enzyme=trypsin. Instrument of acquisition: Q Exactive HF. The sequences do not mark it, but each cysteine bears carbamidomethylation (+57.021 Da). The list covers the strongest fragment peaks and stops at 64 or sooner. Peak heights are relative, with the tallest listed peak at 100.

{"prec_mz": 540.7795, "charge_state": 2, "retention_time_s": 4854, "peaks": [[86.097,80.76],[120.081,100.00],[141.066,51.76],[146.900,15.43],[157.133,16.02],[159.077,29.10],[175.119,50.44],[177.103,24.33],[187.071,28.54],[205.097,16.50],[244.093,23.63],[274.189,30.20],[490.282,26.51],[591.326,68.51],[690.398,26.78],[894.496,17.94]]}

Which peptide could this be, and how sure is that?
GEGFVTALMR
Certainty: 0.99
Runners-up: -

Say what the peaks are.
175.119 → y1
490.282 → y4
591.326 → y5
690.398 → y6
894.496 → y8
187.071 → b2
244.093 → b3
159.077 → a2
177.103 → internal GF-CO
205.097 → internal GF
86.097 → imm(L/I)
120.081 → imm(F)